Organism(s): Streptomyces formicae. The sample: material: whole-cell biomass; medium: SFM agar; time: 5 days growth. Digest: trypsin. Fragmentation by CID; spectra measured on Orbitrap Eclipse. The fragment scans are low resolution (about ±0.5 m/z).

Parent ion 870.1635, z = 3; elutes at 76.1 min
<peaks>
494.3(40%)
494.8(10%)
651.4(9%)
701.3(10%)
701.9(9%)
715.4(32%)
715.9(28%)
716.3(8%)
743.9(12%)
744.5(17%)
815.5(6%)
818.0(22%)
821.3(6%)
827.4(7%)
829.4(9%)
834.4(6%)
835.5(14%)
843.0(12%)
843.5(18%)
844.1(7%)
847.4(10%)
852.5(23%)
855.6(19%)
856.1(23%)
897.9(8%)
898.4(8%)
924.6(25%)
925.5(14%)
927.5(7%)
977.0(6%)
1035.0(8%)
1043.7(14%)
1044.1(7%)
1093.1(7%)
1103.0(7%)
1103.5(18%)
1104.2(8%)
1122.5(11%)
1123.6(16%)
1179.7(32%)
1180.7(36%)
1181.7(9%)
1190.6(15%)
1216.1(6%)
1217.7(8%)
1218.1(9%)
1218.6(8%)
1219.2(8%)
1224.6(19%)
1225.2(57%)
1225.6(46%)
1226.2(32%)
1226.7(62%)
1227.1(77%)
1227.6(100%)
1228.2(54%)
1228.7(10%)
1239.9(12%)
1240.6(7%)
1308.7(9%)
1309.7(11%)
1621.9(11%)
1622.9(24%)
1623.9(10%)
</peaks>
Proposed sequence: (+304.21)-VTGRPGDITVEGPTPAVQLAGLR
Probability correct: 99%
Other contenders: -
Mods: a TMTpro tag on the N-terminus | Calculated mass: 2607.4669 Da | Error: +0.7 ppm | Intensity explained: 24% | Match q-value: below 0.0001 | Protein: Alpha-N-acetylglucosaminidase (KY5_6565c, A0A291QJF1) | Stretches of unproven order: T2-P5, G6-D7, I8-V10, P13-T14, Q18-L22
Fragment assignments: 494.3 = b7²⁺; 1179.7 = y12; 715.4 = b11²⁺; 924.6 = y9; 1103.5 = y22²⁺; 925.5 = y9 13C; 1043.7 = y21-H2O²⁺; 843.0 = b14²⁺; 743.9 = b12²⁺; 1122.5 = y11; 1621.9 = y16; 701.3 = b4-NH3; 1218.1 = b22²⁺; 1308.7 = y13; 897.9 = y18²⁺; 927.5 = b16²⁺; 827.4 = y8; 815.5 = b5; 977.0 = b17²⁺